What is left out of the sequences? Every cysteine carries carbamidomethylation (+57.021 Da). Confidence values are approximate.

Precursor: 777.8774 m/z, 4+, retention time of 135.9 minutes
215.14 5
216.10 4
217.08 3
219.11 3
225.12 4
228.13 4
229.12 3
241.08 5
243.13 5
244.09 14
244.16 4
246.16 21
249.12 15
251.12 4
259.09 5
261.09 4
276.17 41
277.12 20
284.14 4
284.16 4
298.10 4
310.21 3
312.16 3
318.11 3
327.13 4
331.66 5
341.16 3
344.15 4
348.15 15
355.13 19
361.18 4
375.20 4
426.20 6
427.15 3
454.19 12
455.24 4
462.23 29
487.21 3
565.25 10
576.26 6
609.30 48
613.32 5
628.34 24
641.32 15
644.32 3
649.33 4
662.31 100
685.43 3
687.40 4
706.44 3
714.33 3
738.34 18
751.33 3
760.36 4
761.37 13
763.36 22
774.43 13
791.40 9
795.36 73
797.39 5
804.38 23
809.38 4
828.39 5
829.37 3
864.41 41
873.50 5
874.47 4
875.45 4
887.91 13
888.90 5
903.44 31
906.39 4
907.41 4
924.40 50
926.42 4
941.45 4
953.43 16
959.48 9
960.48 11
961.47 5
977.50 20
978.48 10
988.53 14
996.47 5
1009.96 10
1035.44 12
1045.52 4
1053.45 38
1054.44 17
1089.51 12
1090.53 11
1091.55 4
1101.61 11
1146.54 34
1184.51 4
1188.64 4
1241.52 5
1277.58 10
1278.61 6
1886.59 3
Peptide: FEALDIEKAEHM(ox)ETNMLILTTPSSDTR
Match probability: 0.80
Could also be: FEALDIEKAEHMETNM(ox)LILTTPSSDTR (0.05)
Localization is not certain.
Observed mass: 3107.480 Da
Matched peaks (first sequence): [(249.12, "a2"), (276.17, "y2"), (277.12, "b2"), (331.66, "y6++"), (348.15, "b3"), (565.25, "y5"), (576.26, "b5"), (662.31, "y6"), (763.36, "y7"), (864.41, "y8"), (887.91, "b15++"), (953.43, "b16++"), (959.48, "y9-H2O"), (977.50, "y9"), (1009.96, "b17++")]
Further peaks fit a co-eluting peptide: AFVHWYVGEGMEEGEFSEAR (3+), giving b2 219.11, y2 246.16, y3 375.20, b4 455.24, y4 462.23, y5 609.30, b5 641.32, y6 738.34, y7 795.36, b6 804.38, b7 903.44, y8 924.40, b8 960.48, y9 1053.45, b9 1089.51, b10 1146.54, b11 1277.58

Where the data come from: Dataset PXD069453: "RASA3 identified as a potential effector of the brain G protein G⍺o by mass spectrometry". Species sampled: Mus musculus. The sample: material: whole brain lysate immunoprecipitate; treatment: control IgG IP; extract: gel plug in-gel tryptic digest. Digested with trypsin. Instrument used: Q Exactive Plus.